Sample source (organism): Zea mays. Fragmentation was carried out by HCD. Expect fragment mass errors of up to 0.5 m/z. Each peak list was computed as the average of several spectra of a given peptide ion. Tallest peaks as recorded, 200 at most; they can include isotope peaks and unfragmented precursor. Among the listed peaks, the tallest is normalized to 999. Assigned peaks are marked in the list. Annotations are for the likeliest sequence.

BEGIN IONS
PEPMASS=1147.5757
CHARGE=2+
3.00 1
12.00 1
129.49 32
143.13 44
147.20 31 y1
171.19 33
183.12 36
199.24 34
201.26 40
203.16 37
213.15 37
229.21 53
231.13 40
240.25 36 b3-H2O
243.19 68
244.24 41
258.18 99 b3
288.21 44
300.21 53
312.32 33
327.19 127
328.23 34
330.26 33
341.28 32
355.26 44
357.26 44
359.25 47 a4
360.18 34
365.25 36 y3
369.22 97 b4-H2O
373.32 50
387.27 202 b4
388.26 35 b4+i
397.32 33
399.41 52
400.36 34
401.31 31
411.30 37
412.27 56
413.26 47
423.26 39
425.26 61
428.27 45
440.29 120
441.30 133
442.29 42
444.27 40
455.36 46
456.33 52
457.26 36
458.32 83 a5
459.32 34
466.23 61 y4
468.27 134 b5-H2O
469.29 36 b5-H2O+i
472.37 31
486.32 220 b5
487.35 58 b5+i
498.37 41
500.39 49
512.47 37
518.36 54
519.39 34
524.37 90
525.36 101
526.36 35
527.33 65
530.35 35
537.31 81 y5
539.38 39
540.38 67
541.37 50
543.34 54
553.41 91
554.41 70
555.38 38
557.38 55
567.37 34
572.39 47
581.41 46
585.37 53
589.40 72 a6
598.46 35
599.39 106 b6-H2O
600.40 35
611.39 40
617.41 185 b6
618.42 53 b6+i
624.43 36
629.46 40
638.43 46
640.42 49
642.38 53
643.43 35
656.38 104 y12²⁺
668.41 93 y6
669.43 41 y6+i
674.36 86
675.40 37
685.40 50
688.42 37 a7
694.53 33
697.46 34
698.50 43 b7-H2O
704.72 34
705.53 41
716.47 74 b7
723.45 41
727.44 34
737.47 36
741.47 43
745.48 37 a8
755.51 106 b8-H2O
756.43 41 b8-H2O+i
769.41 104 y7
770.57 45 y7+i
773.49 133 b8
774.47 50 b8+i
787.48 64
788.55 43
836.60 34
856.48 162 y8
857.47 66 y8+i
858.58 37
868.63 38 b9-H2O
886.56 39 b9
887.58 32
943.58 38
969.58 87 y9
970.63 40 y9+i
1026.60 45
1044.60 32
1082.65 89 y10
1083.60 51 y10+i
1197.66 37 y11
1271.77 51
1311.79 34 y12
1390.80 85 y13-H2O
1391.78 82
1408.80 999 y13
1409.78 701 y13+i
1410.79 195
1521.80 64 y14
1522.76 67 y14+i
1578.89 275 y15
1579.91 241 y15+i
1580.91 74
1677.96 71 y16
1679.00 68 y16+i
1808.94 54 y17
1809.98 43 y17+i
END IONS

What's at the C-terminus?
K, lysine.

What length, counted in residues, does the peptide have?
22 residues in total.

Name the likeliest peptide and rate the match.
SGLEVMVGIPNDLLSTMATSMK (0.99)

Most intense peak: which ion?
The signal at m/z 1408.80 is annotated y13: the last 13 residues (PNDLLSTMATSMK), charge 1+.